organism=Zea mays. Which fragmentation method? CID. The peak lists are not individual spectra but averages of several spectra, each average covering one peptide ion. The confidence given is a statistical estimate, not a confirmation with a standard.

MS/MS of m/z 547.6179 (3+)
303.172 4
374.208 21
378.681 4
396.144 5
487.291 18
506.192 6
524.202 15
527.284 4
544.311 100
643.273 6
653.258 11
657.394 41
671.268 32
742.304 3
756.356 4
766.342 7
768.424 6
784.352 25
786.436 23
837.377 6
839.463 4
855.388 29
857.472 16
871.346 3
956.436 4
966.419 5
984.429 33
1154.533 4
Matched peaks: 303.172 is y2+ +QR | 374.208 is y3+ +A | 487.291 is y4+ +L | 544.311 is y5+ +G | 657.394 is y6+ +L | 786.436 is y7+ +E | 857.472 is y8+ +A | 396.144 is b3+ +EEH | 524.202 is b4+ +Q | 671.268 is b5+ +F | 784.352 is b6+ +L | 855.388 is b7+ +A | 984.429 is b8+ +E | 1154.533 is b10+ +LG | 527.284 is y5-NH3+ | 768.424 is y7-H2O+ | 839.463 is y8-H2O+ | 506.192 is b4-H2O+ | 653.258 is b5-H2O+ | 766.342 is b6-H2O+ | 837.377 is b7-H2O+ | 966.419 is b8-H2O+ | 643.273 is a5+ | 756.356 is a6+ | 956.436 is a8+
Peptide matches:
1. EEHQFLAELGLAQR | 99%
Elemental formula: C72H113N21O23
Calculated mass: 1639.8318 Da
Stretches of unproven order: E1-H3, Q13-R14